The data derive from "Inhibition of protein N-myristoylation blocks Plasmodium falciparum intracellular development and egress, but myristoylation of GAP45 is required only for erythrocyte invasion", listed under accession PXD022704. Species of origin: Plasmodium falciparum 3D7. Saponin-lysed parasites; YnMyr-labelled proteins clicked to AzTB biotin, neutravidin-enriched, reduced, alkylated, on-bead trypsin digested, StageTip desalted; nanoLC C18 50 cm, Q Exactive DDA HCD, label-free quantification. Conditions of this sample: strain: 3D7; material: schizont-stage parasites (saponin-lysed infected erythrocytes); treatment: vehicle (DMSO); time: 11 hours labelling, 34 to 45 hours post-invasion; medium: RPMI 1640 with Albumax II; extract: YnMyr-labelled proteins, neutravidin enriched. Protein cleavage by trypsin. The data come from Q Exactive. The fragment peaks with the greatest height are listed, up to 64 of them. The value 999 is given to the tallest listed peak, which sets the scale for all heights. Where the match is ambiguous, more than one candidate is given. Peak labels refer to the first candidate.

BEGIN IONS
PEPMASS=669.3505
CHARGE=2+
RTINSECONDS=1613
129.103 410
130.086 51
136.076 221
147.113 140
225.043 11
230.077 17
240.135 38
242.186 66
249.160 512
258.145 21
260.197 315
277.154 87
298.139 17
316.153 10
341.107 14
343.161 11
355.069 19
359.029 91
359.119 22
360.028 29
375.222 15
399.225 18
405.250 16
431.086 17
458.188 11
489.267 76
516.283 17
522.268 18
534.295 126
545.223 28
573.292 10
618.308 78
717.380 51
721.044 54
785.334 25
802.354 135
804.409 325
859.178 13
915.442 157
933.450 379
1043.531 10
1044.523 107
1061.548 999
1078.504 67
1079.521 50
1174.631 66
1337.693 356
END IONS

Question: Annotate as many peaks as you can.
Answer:
mz,ion
1061.548,y9
249.160,a2
129.103,y1-H2O
933.450,y8
1337.693,precursor
804.409,y7
260.197,y2
136.076,Y immonium
915.442,y8-H2O
147.113,y1
534.295,b4
1044.523,y9-NH3
277.154,b2
618.308,y5
489.267,y4
1078.504,b9
242.186,y2-H2O
1174.631,y10
130.086,y1-NH3
717.380,y6
240.135,internal KE-H2O
359.119,internal END
258.145,internal KE
522.268,y9-H2O++
298.139,internal ESV-H2O
516.283,b4-H2O
230.077,internal ND
405.250,b3
375.222,y3
341.107,internal END-H2O
458.188,internal VEND
343.161,internal VEN
1043.531,y9-H2O
316.153,internal ESV

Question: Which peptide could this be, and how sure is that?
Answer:
- YIKESVENDIK (confidence 0.99)

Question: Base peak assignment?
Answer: The peak at m/z 1061.548 is assigned to y9, which represents the last 9 residues (KESVENDIK), charge 1+.

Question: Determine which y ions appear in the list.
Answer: y1, y2, y3, y4, y5, y6, y7, y8, y9 and y10.

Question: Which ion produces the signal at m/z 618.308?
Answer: The ion y5 gives the peak at m/z 618.308; it corresponds to the last 5 residues (ENDIK), charge 1+.

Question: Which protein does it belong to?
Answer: Merozoite surface protein 1 (MSP1, Q8I0U8), residues 1429 to 1439.